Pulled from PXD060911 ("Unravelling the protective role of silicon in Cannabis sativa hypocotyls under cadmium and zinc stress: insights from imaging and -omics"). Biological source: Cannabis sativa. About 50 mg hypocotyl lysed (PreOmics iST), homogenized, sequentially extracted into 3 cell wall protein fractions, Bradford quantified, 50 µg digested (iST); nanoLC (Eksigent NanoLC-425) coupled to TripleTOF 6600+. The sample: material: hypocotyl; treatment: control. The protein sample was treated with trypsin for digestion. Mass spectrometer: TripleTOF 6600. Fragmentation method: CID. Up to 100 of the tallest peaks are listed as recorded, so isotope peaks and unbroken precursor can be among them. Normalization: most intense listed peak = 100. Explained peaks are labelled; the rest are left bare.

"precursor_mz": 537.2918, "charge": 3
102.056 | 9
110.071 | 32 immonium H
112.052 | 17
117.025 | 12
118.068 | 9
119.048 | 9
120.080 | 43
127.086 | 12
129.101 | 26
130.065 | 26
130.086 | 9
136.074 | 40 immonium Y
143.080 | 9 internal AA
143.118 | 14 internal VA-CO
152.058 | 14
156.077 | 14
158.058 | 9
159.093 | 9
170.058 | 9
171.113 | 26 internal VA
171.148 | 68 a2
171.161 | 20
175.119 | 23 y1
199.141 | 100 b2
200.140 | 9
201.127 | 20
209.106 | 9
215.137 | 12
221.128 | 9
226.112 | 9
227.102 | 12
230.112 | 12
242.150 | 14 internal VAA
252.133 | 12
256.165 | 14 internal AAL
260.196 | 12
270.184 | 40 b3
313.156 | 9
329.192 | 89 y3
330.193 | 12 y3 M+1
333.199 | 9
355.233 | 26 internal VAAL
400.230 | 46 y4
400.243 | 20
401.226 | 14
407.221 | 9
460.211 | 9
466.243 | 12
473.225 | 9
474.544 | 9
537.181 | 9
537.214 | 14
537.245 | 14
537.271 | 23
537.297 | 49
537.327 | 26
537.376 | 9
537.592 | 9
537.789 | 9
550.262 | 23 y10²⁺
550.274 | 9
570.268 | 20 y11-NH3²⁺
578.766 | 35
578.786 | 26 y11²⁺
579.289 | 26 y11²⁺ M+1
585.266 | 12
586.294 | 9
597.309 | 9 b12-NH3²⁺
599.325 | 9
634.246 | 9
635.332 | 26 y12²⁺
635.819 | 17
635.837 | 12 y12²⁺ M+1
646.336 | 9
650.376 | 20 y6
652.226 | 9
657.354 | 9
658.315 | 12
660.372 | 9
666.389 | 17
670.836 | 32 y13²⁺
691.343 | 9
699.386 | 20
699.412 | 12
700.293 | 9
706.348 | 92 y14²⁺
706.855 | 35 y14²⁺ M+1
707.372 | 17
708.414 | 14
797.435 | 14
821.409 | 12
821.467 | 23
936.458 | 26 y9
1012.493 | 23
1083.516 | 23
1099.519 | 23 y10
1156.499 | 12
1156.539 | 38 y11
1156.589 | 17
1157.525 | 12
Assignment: VVAALGYDNGLHAPGR
Probability: 99%
Other contenders: none in contention
Mods: none; Calculated mass: 1608.8372 Da; Mass error: +10.1 ppm; Bond coverage: 10 of 15; Observed mass: 1608.854 Da